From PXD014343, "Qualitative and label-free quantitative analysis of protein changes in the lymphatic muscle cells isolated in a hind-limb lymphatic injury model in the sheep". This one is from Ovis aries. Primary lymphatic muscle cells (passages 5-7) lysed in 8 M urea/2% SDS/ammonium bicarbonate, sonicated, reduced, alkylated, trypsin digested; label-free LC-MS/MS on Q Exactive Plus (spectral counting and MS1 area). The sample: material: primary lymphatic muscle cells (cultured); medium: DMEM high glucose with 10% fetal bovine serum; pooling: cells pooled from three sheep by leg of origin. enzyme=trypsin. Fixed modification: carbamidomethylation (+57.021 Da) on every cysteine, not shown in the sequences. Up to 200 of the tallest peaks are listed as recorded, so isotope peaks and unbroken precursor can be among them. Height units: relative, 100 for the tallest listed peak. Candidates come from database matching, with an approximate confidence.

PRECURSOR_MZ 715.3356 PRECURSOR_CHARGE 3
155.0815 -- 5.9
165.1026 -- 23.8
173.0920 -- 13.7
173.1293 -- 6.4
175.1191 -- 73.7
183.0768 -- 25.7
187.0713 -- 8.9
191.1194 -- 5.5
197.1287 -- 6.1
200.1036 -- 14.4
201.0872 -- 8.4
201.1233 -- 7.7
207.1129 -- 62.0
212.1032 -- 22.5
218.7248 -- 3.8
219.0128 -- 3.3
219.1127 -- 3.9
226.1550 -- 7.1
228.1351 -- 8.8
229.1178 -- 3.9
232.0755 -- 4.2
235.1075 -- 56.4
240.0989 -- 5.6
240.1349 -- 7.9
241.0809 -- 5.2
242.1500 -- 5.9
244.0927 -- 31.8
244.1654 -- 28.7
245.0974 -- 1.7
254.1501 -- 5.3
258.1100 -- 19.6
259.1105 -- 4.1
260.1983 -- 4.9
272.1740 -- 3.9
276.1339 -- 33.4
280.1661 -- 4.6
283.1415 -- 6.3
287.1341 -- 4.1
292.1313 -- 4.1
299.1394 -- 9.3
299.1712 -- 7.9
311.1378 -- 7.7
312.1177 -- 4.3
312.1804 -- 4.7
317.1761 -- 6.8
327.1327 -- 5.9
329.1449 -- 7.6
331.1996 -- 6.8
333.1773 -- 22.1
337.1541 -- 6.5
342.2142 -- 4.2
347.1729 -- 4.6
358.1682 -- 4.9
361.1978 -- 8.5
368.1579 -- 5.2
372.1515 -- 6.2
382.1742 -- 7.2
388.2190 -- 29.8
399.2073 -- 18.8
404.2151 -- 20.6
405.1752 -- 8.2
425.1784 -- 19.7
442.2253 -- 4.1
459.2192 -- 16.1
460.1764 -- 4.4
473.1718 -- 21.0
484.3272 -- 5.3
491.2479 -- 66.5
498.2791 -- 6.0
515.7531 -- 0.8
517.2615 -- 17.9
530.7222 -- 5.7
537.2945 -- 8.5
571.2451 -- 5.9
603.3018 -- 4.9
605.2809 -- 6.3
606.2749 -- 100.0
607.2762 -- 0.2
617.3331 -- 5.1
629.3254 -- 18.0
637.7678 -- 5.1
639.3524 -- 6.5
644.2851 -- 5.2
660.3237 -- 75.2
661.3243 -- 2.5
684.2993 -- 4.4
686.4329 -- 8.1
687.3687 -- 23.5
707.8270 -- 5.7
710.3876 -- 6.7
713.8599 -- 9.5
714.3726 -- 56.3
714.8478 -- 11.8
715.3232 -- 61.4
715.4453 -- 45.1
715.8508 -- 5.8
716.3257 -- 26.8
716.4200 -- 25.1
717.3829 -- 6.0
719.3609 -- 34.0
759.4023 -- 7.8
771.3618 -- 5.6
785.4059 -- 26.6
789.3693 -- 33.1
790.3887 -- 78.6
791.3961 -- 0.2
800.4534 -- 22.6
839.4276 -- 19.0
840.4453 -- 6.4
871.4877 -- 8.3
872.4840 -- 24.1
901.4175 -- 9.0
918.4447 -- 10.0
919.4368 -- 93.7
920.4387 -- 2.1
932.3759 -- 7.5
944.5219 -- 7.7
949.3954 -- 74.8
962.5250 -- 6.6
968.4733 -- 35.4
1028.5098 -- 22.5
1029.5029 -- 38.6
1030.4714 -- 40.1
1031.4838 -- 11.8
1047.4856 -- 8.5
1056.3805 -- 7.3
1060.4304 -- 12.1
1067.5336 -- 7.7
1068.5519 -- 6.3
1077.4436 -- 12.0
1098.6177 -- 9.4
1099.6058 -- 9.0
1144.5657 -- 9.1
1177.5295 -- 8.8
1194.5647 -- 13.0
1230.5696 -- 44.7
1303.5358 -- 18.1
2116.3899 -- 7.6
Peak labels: 175.1191 (y1+ +R), 312.1804 (y2+ +H), 603.3018 (y5+ +GSF), 660.3237 (y6+ +G), 789.3693 (y7+ +E), 949.3954 (y8+ +C), 1077.4436 (y9+ +Q), 639.3524 (b5+), 710.3876 (b6+ +A), 839.4276 (b7+ +E), 968.4733 (b8+ +E), 1067.5336 (b9+ +V), 771.3618 (b13++), 442.2253 (y3-NH3+), 932.3759 (y8-NH3+), 1060.4304 (y9-NH3+), 530.7222 (y9-NH3++), 644.2851 (y11-H2O++), 661.3243 (y6+ isotope)
Proposed sequence: KTVYFAEEVQCEGGSFHR (0.98)
Modified residues: only the fixed ones | Elemental formula: C94H138N26O30S | Theoretical neutral mass: 2142.9793 Da | Precursor mass error: +2.6 ppm | Intensity explained: 17% | Cleavages seen: 11 of 17 | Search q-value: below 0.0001 | Measured neutral mass: 2142.985 Da
Further peaks fit a co-eluting peptide: EAGAGGLAIAVEGPSK, charge 2, m/z 713.88; its peaks: 201.0872 (b2+), 258.1100 (b3+), 329.1449 (b4+), 331.1996 (y3+), 388.2190 (y4+), 517.2615 (y5+), 687.3687 (y7+), 800.4534 (y8+), 871.4877 (y9+), 1098.6177 (y12+)